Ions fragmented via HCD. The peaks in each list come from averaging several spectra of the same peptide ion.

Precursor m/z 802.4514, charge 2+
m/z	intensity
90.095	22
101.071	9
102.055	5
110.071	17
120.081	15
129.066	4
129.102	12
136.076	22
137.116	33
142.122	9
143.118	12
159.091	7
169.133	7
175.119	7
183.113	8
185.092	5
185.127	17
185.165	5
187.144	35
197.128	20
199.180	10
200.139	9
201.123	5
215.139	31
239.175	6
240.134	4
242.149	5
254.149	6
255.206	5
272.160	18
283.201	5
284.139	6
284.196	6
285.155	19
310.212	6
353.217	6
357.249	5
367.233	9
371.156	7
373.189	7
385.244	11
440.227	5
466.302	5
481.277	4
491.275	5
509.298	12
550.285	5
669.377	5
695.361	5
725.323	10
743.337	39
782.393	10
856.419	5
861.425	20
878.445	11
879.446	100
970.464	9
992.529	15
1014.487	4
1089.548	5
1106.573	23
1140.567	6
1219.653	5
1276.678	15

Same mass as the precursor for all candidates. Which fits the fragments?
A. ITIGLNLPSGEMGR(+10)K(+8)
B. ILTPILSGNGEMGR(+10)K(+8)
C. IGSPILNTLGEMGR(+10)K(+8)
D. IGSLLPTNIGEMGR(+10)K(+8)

Option A: ITIGLNLPSGEMGR(+10)K(+8).

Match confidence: confident, 99%
Fragment ions:
imm(E)	102.055
y1-H2O	137.116
int. PS	185.092
a2	187.144
b2-H2O	197.128
b2	215.139
int. TIG-H2O	254.149
int. TIG	272.160
int. IGL	284.196
int. GLN	285.155
b3-H2O	310.212
a4	357.249
b4-H2O	367.233
int. PSGE	371.156
b4	385.244
y8 2+	440.227
y4	509.298
y6	695.361
y7	782.393
y8	879.446
y9	992.529
y10-NH3	1089.548
y10	1106.573
y11	1219.653
y12	1276.678